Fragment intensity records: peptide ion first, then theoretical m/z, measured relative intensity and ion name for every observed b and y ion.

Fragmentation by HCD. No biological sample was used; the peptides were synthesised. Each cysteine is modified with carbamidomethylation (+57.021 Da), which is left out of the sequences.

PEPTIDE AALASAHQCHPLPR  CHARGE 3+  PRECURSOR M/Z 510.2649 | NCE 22
143.08	19	b2
241.66	6	y4++
256.17	28	b3
272.17	2	y2
327.20	11	b4
390.20	2	y6++
414.23	2	b5
454.23	4	y7++
482.31	17	y4
485.27	1	b6
522.76	25	y8++
524.24	17	b10++
558.28	20	y9++
601.80	81	y10++
622.33	1	b7
629.31	2	b12++
637.31	100	y11++
693.86	57	y12++
729.38	5	y13++

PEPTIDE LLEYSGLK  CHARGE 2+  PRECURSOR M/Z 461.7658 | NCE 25
147.11	3	y1
227.18	31	b2
260.20	1	y2
317.22	3	y3
356.22	3	b3
404.25	6	y4
405.22	4	y7++
567.31	18	y5
696.36	100	y6
809.44	28	y7

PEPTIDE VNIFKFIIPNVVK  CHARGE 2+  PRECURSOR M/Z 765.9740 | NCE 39
147.11	16	y1
214.12	100	b2
246.18	14	y2
327.20	26	b3
345.25	6	y3
459.29	3	y4
474.27	4	b4
529.34	2	y9++
556.35	63	y5
602.37	2	b5
669.43	10	y6
749.43	9	b6
782.51	6	y7
862.52	9	b7
929.58	11	y8
975.60	8	b8
1057.68	6	y9
1186.70	3	b10
1204.75	3	y10

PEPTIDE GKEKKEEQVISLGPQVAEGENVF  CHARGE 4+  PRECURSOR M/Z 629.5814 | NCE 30
166.09	100	y1
186.12	5	b2
265.15	5	y2
379.20	1	y3
476.27	2	b13+++
479.25	2	b8++
508.62	1	b14+++
528.79	10	b9++
551.31	20	b15+++
584.33	20	b16+++
585.33	18	b10++
608.01	8	b17+++
628.85	14	b11++
651.02	3	b18+++
670.03	2	b19+++
685.39	21	b12++
713.90	52	b13++
751.06	2	b21+++
762.43	7	b14++
784.08	8	b22+++
826.45	55	b15++
875.99	25	b16++
911.51	16	b17++
976.03	13	b18++
1004.54	5	b19++
1069.06	7	b20++
1126.08	10	b21++
1169.65	4	b10
1369.77	2	b12
1426.79	3	b13

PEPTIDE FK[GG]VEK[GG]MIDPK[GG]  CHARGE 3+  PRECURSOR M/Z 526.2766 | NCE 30
179.61	1	y2++
261.16	17	y1
358.21	100	y2
390.21	16	b2
430.73	8	b5++
473.24	21	y3
480.25	1	y6++
489.28	13	b3
496.26	10	b6++
552.80	4	b7++
586.32	6	y4
610.31	19	b8++
618.32	8	b4
715.38	3	y9++
717.36	2	y5
860.46	9	b5
991.50	10	b6
1104.59	3	b7
1219.61	6	b8

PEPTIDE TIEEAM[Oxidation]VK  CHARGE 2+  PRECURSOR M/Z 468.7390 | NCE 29
147.11	6	y1
215.14	27	b2
246.18	5	y2
344.18	2	b3
393.22	4	y3
418.22	2	y7++
464.25	13	y4
593.30	15	y5
722.34	100	y6
835.42	3	y7

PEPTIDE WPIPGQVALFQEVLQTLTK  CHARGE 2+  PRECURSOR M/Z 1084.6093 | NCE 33
147.11	8	y1
248.16	20	y2
284.14	54	b2
361.24	13	y3
397.22	100	b3
462.29	23	y4
494.28	4	b4
551.30	1	b5
590.35	14	y5
679.36	2	b6
703.43	19	y6
778.42	8	b7
802.50	12	y7
849.46	10	b8
886.50	21	y16++
931.55	11	y8
943.04	4	y17++
962.55	22	b9
1059.60	16	y9
1109.61	9	b10
1206.67	27	y10
1237.67	3	b11
1319.76	17	y11
1366.72	10	b12
1390.79	21	y12
1465.78	5	b13
1489.86	8	y13
1772.00	18	y16

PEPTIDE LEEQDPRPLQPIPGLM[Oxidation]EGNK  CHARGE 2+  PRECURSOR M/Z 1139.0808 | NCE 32
147.11	4	y1
243.13	6	b2
261.16	7	y2
318.18	18	y3
372.18	4	b3
447.22	10	y4
594.26	7	y5
615.26	11	b5
652.34	3	b11++
707.34	2	y6
831.95	100	y15++
842.46	2	b15++
861.41	49	y8
868.42	9	b7
953.50	2	y17++
1018.02	2	y18++
1071.55	8	y10
1078.55	6	b9
1206.61	14	b10
1303.66	3	b11
1409.75	3	y13
1416.75	43	b12
1662.90	7	y15
1683.91	4	b15